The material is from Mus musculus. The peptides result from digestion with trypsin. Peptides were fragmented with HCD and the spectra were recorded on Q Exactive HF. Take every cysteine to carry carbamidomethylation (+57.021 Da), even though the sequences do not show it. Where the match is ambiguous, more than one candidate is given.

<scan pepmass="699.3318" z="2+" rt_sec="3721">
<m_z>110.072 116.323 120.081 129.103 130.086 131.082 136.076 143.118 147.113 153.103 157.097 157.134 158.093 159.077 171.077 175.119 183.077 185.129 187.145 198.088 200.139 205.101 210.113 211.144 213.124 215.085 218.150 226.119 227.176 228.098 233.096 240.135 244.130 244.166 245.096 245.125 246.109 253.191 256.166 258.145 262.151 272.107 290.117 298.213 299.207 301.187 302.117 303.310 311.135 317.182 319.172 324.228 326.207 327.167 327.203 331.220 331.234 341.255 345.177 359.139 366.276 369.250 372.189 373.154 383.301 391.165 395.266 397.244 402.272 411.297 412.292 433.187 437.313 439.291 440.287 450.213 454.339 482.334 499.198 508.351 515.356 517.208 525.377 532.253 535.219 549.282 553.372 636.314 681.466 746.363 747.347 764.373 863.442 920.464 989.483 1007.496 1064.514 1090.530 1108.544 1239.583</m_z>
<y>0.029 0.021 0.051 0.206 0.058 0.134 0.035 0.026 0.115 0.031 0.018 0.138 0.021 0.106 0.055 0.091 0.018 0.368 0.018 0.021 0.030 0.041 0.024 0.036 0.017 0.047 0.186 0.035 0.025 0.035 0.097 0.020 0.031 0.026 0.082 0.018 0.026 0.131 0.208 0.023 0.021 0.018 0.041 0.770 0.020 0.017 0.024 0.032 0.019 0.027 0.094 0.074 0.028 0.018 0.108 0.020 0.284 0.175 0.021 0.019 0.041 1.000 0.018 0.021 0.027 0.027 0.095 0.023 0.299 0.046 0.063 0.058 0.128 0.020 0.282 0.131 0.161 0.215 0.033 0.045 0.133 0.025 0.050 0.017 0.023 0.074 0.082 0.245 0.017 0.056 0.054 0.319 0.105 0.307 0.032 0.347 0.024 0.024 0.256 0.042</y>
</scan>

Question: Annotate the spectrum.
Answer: y1 (175.119), y2 (262.151), y3 (319.172), y4 (450.213), y5 (549.282), y6 (636.314), y7 (764.373), y8 (863.442), y9 (920.464), y10 (1007.496), y11 (1108.544), y12 (1239.583), b2 (159.077), b3 (290.117), b4 (391.165), b6 (535.219), y1-NH3 (158.093), y2-NH3 (245.125), y4-NH3 (433.187), y5-NH3 (532.253), y7-H2O (746.363), y7-NH3 (747.347), y10-H2O (989.483), y11-H2O (1090.530), b3-H2O (272.107), b4-H2O (373.154), b6-H2O (517.208), a2 (131.082), int. SGV-H2O (226.119), int. TSG-H2O (228.098), int. SGV (244.130), int. TSG (246.109), int. TSGV (345.177), int. SGVQ (372.189)

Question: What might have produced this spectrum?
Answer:
1) SAMTSGVQSVMGSR	firm